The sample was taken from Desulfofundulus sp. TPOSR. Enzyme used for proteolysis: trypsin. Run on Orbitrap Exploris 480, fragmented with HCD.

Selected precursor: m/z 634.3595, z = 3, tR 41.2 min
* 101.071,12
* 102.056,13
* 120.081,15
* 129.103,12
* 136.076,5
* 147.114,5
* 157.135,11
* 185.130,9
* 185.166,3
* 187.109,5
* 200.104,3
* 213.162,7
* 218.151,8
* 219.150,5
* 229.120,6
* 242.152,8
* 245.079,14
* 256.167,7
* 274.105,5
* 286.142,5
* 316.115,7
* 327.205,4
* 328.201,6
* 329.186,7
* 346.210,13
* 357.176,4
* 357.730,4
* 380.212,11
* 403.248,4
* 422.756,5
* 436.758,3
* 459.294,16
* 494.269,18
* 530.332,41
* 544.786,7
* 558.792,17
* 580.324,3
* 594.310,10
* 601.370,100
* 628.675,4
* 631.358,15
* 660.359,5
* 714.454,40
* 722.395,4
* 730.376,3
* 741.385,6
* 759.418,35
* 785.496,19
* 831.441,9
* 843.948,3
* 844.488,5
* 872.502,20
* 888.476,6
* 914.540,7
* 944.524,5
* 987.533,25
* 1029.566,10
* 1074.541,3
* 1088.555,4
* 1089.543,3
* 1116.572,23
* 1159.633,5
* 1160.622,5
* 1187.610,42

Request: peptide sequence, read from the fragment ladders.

From precursor m/z 634.3595 and charge 3+, the neutral mass comes to 1900.057 Da.

For the y series, read from the C-terminus and start from water plus a proton (19.018):
y1 147.114: +128.096 = K
y2 218.151: +71.037 = A
y3 346.210: +128.059 = Q
y4 459.294: +113.084 = L/I
y5 530.332: +71.038 = A
y6 601.370: +71.038 = A
y7 714.454: +113.084 = L/I
y8 785.496: +71.042 = A
y9 914.540: +129.044 = E
y10 1029.566: +115.026 = D
Last y ion to whole peptide (MH+): 871.50 = a gap of unknown composition

The b series goes from the N-terminus, and its starting value is a proton (1.007):
b ion 403.248: +402.241 = a gap of unknown composition
b ion 631.358: +228.110 = a gap consistent with D + L/I, or E + V, or M + P
b ion 759.418: +128.060 = Q
b ion 872.502: +113.084 = L/I
b ion 987.533: +115.031 = D
b ion 1116.572: +129.039 = E
b ion 1187.610: +71.038 = A

So far the sequence reads [402.241 Da][228.110 Da]QLDEALAALQAK, with masses in place of the unread parts. L stands for leucine or isoleucine, which have the same mass.

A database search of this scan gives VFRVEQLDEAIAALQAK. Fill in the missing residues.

Gap 402.241 -> VFR (402.238)
Gap 228.110 -> VE (228.111)
Whole peptide: calculated 1900.042 Da, measured 1900.057.

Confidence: 99%
Identified fragments: imm. Q 101.071, imm. E 102.056, imm. F 120.081, y1-H2O 129.103, y1 147.114, int AI-CO 157.135, int AI 185.130, int QA 200.104, y2 218.151, a2 219.150, int VE 229.120, int QL 242.152, int DE 245.079, int AIA 256.167, int DEA 316.115, int AIAA 327.205, y3-H2O 328.201, y3-NH3 329.186, y3 346.210, int VEQ 357.176, y7²⁺ 357.730, b6²⁺ 380.212, b3 403.248, b7²⁺ 436.758, y4 459.294, b8²⁺ 494.269, y5 530.332, b9²⁺ 558.792, b10²⁺ 594.310, y6 601.370, prec-NH3³⁺ 628.675, b5 631.358, y7 714.454, b6 759.418, y8 785.496, b7 872.502, y9 914.540, b8 987.533, y10 1029.566, b9 1116.572, b10 1187.610